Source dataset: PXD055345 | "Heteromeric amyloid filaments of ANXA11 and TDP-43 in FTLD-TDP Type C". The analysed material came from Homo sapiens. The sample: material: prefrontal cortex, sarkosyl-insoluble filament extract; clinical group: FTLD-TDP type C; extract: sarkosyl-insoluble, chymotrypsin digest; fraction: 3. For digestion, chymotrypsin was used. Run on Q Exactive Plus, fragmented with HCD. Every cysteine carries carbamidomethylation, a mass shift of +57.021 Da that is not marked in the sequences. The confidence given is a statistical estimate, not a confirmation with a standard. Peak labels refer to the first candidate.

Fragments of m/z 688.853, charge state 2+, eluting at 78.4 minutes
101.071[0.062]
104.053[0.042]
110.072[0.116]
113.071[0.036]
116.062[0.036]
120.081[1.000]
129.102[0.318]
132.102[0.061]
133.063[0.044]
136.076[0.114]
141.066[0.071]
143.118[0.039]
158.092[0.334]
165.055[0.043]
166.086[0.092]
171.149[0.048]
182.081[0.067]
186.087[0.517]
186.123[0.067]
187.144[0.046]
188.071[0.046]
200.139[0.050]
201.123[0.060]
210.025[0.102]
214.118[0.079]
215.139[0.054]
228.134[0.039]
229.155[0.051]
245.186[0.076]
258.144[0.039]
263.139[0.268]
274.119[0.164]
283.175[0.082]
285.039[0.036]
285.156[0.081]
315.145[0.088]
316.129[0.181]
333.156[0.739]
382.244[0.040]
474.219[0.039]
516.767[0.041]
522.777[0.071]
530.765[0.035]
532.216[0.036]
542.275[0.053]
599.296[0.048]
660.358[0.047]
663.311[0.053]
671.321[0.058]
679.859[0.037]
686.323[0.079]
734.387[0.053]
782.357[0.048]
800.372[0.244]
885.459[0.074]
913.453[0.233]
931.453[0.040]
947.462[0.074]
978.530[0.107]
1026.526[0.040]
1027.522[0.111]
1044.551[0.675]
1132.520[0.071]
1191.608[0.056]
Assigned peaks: 132.102 = y1, 245.186 = y2, 663.311 = y6, 1044.551 = y10, 522.777 = y10++, 186.087 = b2, 333.156 = b3, 931.453 = b9, 1132.520 = b11, 1027.522 = y10-NH3, 315.145 = b3-H2O, 316.129 = b3-NH3, 158.092 = a2, 186.123 = int GK, 200.139 = int NL-CO, 228.134 = int NL, 283.175 = int PGK, 382.244 = int PGKV, 542.275 = int PGKVC, 599.296 = int PGKVCG, 120.081 = Imm-F
Peptide call: NAFPGKVCGSNLL (confidence 99%)
Modifications: only the fixed ones
Formula: C60H97N17O18S
Intensity explained: 56%
Backbone bonds with an ion: 6 of 12
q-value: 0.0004
Protein: Myelin proteolipid protein (PLP1, P60201)
Position in protein: 213-225
Residues the ladder does not order: N1-A2, P4-V7, C8-G9, S10-N11